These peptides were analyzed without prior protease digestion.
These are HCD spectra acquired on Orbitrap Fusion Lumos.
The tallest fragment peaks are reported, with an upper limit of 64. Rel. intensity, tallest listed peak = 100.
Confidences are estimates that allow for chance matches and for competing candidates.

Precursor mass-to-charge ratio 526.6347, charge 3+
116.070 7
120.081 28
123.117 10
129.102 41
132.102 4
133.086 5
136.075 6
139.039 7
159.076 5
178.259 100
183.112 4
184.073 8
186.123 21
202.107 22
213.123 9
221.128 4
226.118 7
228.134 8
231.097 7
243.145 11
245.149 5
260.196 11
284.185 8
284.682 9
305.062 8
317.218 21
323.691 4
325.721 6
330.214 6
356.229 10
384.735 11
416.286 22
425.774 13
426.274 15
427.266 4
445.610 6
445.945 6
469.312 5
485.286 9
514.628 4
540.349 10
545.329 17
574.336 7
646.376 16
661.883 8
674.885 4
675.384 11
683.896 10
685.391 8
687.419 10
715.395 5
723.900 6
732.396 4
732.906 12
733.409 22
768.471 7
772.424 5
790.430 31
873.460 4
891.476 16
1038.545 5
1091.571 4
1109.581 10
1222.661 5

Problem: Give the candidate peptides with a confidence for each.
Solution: INKIAFTGSTEVGKL
Match confidence: confident
Other possibilities: none close

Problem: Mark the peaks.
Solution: 120.08 = F immonium | 132.10 = y1 | 228.13 = b2 | 260.20 = y2 | 317.22 = y3 | 323.69 = y6²⁺ | 356.23 = b3 | 416.29 = y4 | 427.27 = int. NKIA | 469.31 = b4 | 540.35 = b5 | 545.33 = y5 | 646.38 = y6 | 687.42 = b6 | 715.40 = y7-H2O | 723.90 = b14²⁺ | 732.91 = y14²⁺ | 733.41 = y7 | 772.42 = y8-H2O | 790.43 = y8 | 873.46 = y9-H2O | 891.48 = y9 | 1038.55 = y10 | 1091.57 = y11-H2O | 1109.58 = y11 | 1222.66 = y12

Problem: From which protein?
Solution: Retinaldehyde dehydrogenase 3 (ALDH1A3, P47895), residues 250 to 264.

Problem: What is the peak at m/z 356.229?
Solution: The peak at m/z 356.229 is assigned to b3, which represents the first 3 residues (INK), charge 1+.